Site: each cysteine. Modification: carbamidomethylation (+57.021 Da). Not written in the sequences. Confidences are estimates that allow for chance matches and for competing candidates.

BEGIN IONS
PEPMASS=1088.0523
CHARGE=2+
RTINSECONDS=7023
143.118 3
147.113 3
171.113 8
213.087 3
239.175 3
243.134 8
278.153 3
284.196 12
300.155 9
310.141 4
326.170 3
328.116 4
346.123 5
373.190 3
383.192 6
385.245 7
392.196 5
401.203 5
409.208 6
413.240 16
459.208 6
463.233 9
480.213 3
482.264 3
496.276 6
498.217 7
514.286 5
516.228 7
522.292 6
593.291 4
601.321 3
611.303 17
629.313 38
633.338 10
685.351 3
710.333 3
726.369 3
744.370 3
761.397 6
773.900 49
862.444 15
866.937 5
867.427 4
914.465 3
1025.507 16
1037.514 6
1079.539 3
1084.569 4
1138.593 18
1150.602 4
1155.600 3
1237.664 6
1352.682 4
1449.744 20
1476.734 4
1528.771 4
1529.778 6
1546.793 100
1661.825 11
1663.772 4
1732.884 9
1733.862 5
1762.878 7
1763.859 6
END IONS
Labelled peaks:
| m/z | ion |
|---|---|
| 143.118 | a_2 |
| 147.113 | y_1 |
| 171.113 | b_2 |
| 213.087 | internal DP |
| 243.134 | internal LE |
| 278.153 | y_2 |
| 284.196 | b_3 |
| 300.155 | internal GLE |
| 310.141 | internal DPP |
| 328.116 | internal ETD-H2O |
| 346.123 | internal ETD |
| 385.245 | a_4 |
| 392.196 | y_3 |
| 401.203 | internal GLET |
| 409.208 | internal PPDV |
| 413.240 | b_4 |
| 459.208 | internal LETD |
| 463.233 | y_4 |
| 496.276 | b_5-H2O |
| 514.286 | b_5 |
| 522.292 | internal PPDVL |
| 601.321 | a_6 |
| 611.303 | b_6-H2O |
| 629.313 | b_6 |
| 633.338 | y_6 |
| 685.351 | internal PPDVLY |
| 726.369 | b_7 |
| 744.370 | y_7-NH3 |
| 761.397 | y_7 |
| 773.900 | y_14^2 |
| 862.444 | y_8 |
| 1025.507 | y_9 |
| 1037.514 | b_10 |
| 1079.539 | precursor-NH3^2 |
| 1138.593 | y_10 |
| 1150.602 | b_11 |
| 1237.664 | y_11 |
| 1352.682 | y_12 |
| 1449.744 | y_13 |
| 1528.771 | y_14-H2O |
| 1529.778 | y_14-NH3 |
| 1546.793 | y_14 |
| 1661.825 | y_15 |
| 1762.878 | y_16 |
Candidate: LGLETDPPDVLYTQGLANMK [very high]
Modified residues: none; Molecular formula: C96H155N23O32S; Explained intensity: 85%

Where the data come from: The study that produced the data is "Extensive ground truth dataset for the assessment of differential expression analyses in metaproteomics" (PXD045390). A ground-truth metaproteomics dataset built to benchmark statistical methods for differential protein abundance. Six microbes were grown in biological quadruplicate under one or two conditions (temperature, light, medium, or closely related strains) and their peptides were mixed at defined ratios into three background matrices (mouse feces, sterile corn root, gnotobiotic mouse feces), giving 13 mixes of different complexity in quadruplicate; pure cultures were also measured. Digestion enzyme: trypsin. Instrument and fragmentation method: Orbitrap Exploris 480, HCD.